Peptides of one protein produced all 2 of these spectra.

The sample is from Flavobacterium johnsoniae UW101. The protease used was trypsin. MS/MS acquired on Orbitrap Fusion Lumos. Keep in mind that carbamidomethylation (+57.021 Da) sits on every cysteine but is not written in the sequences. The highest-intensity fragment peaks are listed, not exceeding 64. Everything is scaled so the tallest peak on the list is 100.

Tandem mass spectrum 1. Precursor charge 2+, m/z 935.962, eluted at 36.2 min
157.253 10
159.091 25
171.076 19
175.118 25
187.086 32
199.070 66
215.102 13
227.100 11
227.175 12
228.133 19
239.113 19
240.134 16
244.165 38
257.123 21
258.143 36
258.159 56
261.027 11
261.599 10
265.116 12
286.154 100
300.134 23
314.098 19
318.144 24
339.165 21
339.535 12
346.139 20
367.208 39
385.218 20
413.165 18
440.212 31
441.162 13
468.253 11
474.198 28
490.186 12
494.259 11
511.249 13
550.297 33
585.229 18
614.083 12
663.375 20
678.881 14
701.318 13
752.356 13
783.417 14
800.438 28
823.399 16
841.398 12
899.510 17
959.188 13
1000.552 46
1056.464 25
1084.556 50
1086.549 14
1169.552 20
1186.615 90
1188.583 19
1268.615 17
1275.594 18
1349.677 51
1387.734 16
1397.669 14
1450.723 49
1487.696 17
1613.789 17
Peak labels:
y1 175.12
b3-H2O 240.13
b3 258.14
y3-H2O 385.22
y4 550.30
y5 663.38
y6-NH3 783.42
y6 800.44
y7 899.51
y8 1000.55
y10 1186.62
y11 1349.68
y12 1450.72
y13 1613.79
First choice: SGIYTYGETVHIFVER
Chance of being right: 0.99

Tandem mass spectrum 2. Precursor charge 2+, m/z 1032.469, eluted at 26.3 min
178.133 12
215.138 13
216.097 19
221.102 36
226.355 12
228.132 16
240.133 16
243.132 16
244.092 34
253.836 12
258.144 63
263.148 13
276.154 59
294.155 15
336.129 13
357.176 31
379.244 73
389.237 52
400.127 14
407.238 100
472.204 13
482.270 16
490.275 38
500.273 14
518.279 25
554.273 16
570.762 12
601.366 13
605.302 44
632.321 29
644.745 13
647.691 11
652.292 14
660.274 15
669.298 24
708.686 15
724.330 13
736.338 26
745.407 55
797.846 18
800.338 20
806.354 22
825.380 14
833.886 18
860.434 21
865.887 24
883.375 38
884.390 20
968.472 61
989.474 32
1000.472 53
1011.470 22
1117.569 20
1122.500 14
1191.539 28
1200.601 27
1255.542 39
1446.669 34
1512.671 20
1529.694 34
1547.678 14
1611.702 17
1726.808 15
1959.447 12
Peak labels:
y2-H2O 258.14
y2 276.15
internal GVH 294.16
internal LNE 357.18
a4 379.24
y3 389.24
internal HM[Oxidation]D 400.13
b4 407.24
internal EDLN 472.20
b5-CH4SO 490.28
y4-H2O 500.27
y4 518.28
b5 554.27
b6-CH4SO 605.30
y5 632.32
b11^2+ 660.27
b6 669.30
b7-CH4SO 736.34
y6 745.41
b7 800.34
y7 860.43
b8-CH4SO 883.38
y8 989.47
prec-CH4SO^2+ 1000.47
b9-CH4SO 1011.47
y9 1117.57
y10-CH4SO 1200.60
b11-CH4SO 1255.54
y12-CH4SO 1446.67
b14-CH4SO 1611.70
First choice: LGVHM[Oxidation]DMM[Oxidation]KEDLNEIEK
Chance of being right: 0.90
Not ruled out: LGVHM[Oxidation]DM[Oxidation]MKEDLNEIEK (prob. 0.10)

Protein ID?
4-hydroxyphenylpyruvate dioxygenase (Fjoh_0729, A5FM06).

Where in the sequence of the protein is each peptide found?
SGIYTYGETVHIFVER (142-157), LGVHMDMMKEDLNEIEK (308-324).

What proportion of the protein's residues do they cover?
Coverage = 33/386 residues = 9%.